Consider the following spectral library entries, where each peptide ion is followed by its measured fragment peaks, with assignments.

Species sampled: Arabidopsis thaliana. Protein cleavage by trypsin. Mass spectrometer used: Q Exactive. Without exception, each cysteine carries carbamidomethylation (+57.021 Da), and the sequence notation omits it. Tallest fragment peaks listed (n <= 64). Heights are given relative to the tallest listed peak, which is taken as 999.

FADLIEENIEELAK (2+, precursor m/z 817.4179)
(120.081,715) [Imm-F]|(129.102,87) [y1-H2O]|(130.086,12) [y1-NH3]|(136.076,23)|(147.113,86) [y1]|
(149.072,23)|(159.091,71)|(173.128,41)|(191.118,247) [a2]|(199.181,25)|
(200.139,27) [y2-H2O]|(201.123,169) [y2-NH3]|(218.150,63) [y2]|(219.113,268) [b2]|(228.134,25) [internal NI]|
(229.118,71) [internal DL]|(243.133,71) [internal IE]|(244.166,105)|(259.091,66) [internal EE]|(262.155,11)|
(290.132,22)|(300.155,49) [internal ADL]|(331.234,88) [y3]|(334.139,999) [b3]|(342.202,28) [internal DLI]|
(355.124,50) [internal EEN-H2O]|(357.176,39) [internal ENI]|(372.177,54) [internal IEE]|(373.136,76) [internal EEN]|(402.202,35)|
(419.228,176) [a4]|(440.214,35)|(447.223,84) [b4]|(460.277,106) [y4]|(468.208,48)|
(486.220,102) [internal IEEN]|(571.309,46) [y5-H2O]|(574.322,23)|(589.318,129) [y5]|(597.255,11)|
(599.300,12)|(615.261,42)|(728.354,10)|(744.298,40)|(857.385,38)|
(945.489,87) [y8]|(1056.531,12)|(1074.528,256) [y9]|(1187.615,108) [y10]
Est. probability: 0.99